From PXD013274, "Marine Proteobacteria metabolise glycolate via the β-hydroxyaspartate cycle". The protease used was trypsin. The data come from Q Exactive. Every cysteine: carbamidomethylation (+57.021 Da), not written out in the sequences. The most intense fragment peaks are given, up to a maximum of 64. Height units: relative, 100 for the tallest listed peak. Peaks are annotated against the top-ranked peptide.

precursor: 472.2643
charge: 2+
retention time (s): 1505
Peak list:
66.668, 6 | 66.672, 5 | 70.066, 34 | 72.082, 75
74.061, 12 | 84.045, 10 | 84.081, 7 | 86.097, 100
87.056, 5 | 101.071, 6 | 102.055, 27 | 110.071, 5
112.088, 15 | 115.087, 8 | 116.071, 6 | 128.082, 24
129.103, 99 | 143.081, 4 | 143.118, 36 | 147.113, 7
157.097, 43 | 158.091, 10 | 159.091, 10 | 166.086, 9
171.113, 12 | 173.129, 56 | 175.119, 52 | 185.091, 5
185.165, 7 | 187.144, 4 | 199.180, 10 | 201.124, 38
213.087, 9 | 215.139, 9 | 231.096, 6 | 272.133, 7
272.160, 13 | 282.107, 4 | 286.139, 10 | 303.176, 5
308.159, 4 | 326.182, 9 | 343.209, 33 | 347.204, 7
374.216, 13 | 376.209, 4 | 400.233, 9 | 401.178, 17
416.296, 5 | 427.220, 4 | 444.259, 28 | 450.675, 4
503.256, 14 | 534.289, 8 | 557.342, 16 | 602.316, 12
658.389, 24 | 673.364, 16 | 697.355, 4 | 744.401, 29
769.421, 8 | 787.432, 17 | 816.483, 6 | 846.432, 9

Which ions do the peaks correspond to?
ion	m/z
y1 +R	175.119
y3 +PA	343.209
y4 +T	444.259
y5 +L	557.342
y6 +T	658.389
y7 +E	787.432
b2 +GV	157.097
b3 +E	286.139
y1-NH3	158.091
y3-NH3	326.182
a2	129.103
TL-CO internal	187.144
ET-H2O internal	213.087
TL internal	215.139
ET internal	231.096
Imm-P	70.066
Imm-V	72.082
Imm-T	74.061
Imm-E-H2O	84.045
Imm-L/I	86.097
Imm-E	102.055
Imm-R-NH3	112.088

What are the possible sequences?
{"GVETLTPAR": 0.99}

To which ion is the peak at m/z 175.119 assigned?
The ion y1 accounts for m/z 175.119: the last residue (R), charge 1+.